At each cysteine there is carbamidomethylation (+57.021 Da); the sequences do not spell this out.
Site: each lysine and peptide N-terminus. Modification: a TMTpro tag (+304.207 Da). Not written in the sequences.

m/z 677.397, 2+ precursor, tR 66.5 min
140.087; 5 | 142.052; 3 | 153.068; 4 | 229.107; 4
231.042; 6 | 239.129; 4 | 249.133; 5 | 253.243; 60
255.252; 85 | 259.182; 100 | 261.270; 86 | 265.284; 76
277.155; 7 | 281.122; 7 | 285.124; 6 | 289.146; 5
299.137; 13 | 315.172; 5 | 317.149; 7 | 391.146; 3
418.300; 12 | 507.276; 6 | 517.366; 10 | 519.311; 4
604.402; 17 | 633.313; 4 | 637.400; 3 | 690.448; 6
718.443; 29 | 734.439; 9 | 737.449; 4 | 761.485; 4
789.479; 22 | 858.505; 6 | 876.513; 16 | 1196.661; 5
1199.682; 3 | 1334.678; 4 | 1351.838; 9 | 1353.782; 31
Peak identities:
734.44	y4
507.28	b2
1353.78	precursor
ID: SDIPEGK
Estimated probability: 0.30

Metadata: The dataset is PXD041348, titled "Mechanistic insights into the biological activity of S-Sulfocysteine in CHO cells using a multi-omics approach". The analysed material came from Cricetulus griseus. The sample: run type: fraction series; strain: CHO-K1 GS; material: cells; extract: tryptic peptides, high pH reversed-phase fraction; fraction: fraction 2. Digested with trypsin. Instrument used: timsTOF Pro.